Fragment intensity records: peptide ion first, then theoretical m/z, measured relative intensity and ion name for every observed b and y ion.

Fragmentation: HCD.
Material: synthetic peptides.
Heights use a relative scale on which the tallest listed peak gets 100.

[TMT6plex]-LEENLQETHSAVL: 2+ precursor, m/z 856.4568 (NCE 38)
-----
231.170(5) y2,
314.177(4) y6++,
343.254(23) b1,
472.297(27) b2,
526.298(8) y5,
601.339(36) b3,
662.341(45) b9++,
705.857(76) b10++,
715.382(100) b4,
741.375(24) b11++,
790.910(12) b12++,
828.466(84) b5,
956.525(74) b6,
1085.568(78) b7,
1186.615(74) b8
-----

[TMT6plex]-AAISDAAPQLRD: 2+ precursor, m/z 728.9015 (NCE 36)
-----
290.146(5) y2,
301.207(40) b1,
372.244(49) b2,
403.230(4) y3,
485.328(29) b3,
572.361(7) b4,
628.341(16) y5,
662.383(29) b11++,
687.387(75) b5,
699.378(9) y6,
758.425(33) b6,
770.416(100) y7,
829.462(62) b7,
885.442(8) y8,
926.514(2) b8,
972.474(27) y9,
1054.573(6) b9,
1085.559(13) y10,
1156.596(22) y11,
1167.657(3) b10
-----

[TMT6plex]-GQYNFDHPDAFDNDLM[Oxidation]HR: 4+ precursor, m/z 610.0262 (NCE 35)
-----
156.593(7) y2++,
175.119(59) y1,
230.110(3) y3++,
286.652(12) y4++,
287.192(7) b1,
312.178(39) y2,
344.166(3) y5++,
401.187(7) y6++,
415.250(32) b2,
459.213(29) y3,
546.259(25) b7++,
572.297(19) y4,
578.314(24) b3,
652.299(68) b9++,
687.324(14) y5,
687.817(51) b10++,
692.357(33) b4,
761.352(13) b11++,
801.367(7) y6,
818.865(39) b12++,
839.425(11) b5,
875.887(6) b13++,
916.394(9) y7,
933.400(21) b14++,
954.452(100) b6,
1091.511(39) b7,
1249.527(3) y10
-----

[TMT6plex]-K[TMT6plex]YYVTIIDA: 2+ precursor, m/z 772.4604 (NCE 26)
-----
205.082(3) y2,
318.166(6) y3,
506.815(16) b4++,
557.339(46) b5++,
587.428(2) b1,
613.881(100) b6++,
670.423(85) b7++,
727.937(87) b8++,
750.491(2) b2,
913.555(2) b3,
1012.623(4) b4,
1113.671(3) b5,
1226.755(3) b6
-----

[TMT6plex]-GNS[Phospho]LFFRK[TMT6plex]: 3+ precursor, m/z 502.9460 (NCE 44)
-----
266.692(8) y2++,
287.192(30) b1,
340.226(14) y3++,
376.276(100) y1,
401.235(53) b2,
413.760(17) y4++,
532.377(3) y2
-----

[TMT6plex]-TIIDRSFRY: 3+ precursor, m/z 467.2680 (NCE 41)
-----
182.081(9) y1,
331.218(89) b1,
338.182(6) y2,
364.696(20) y5++,
414.761(17) b5++,
422.209(1) y6++,
444.302(100) b2,
458.277(8) b6++,
478.751(3) y7++,
485.251(11) y3,
531.811(12) b7++,
535.293(5) y8++,
557.386(16) b3,
572.283(30) y4,
672.413(32) b4,
728.384(2) y5,
1062.615(1) b7
-----

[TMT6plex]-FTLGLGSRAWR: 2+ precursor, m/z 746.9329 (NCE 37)
-----
175.119(100) y1,
361.198(13) y2,
377.239(80) b1,
432.235(19) y3,
478.286(50) b2,
531.319(26) b8++,
558.817(6) y10++,
566.837(14) b9++,
591.370(29) b3,
648.392(26) b4,
659.877(36) b10++,
761.476(24) b5,
818.497(13) b6,
845.474(11) y7,
902.495(21) y8,
905.529(10) b7,
1015.580(17) y9,
1061.630(12) b8,
1116.627(49) y10,
1132.668(11) b9,
1318.747(72) b10
-----

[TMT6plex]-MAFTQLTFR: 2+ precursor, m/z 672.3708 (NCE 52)
-----
175.119(74) y1,
322.187(14) y2,
361.211(79) b1,
423.235(6) y3,
432.248(100) b2,
536.319(4) y4,
579.316(53) b3,
664.378(2) y5,
680.364(18) b4,
765.425(2) y6,
808.422(8) b5
-----

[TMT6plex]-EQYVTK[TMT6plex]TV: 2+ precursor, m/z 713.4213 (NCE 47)
-----
219.134(1) y2,
359.213(95) b1,
487.271(100) b2,
576.392(13) y3,
650.335(58) b3,
677.440(19) y4,
749.403(24) b4,
776.508(6) y5,
850.451(9) b5,
939.571(3) y6,
1067.630(1) y7
-----

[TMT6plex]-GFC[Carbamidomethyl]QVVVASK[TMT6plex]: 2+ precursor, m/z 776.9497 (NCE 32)
-----
287.192(26) b1,
376.276(41) y1,
434.260(34) b2,
463.308(61) y2,
534.345(94) y3,
594.291(32) b3,
633.413(77) y4,
722.349(67) b4,
732.482(80) y5,
821.418(94) b5,
831.550(34) y6,
920.486(100) b6,
959.609(19) y7,
1019.555(74) b7,
1090.592(43) b8,
1119.639(23) y8,
1177.624(17) b9,
1266.708(9) y9
-----

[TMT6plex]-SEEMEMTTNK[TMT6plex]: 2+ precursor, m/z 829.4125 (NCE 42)
-----
317.202(44) b1,
376.276(54) y1,
446.245(61) b2,
490.319(34) y2,
575.287(100) b3,
591.366(25) y3,
692.414(23) y4,
706.328(49) b4,
823.455(13) y5,
835.370(90) b5,
952.497(8) y6,
966.411(29) b6,
1067.459(8) b7,
1083.538(6) y7
-----